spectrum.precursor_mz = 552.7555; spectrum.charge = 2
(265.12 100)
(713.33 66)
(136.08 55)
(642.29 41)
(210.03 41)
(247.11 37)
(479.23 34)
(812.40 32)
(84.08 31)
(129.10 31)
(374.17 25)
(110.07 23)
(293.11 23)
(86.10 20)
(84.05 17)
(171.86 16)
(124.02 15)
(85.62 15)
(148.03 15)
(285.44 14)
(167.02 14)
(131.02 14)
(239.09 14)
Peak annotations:
479.23 y4
642.29 y5 +Y
713.33 y6 +A
812.40 y7 +V
293.11 b2 +EY
129.10 y1-H2O
374.17 b3-H2O
265.12 a2
84.05 immonium E-H2O
84.08 immonium K-NH3
136.08 immonium Y
Proposed sequence: EYVAYSNMK [0.99]
Intensity explained: 66% | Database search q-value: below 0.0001 | Protein: Enoyl-CoA hydratase/isomerase domain-containing protein (LtaPh_3633800, A0A640KUU3) | Protein positions: 638-646 | Organism: Leishmania tarentolae | Measured neutral mass: 1103.496 Da

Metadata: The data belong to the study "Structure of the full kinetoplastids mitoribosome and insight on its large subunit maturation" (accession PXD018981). The study covers Leishmania tarentolae and Trypanosoma cruzi cruzi. Proteins were subjected to digestion with trypsin. MS/MS acquired on Q Exactive.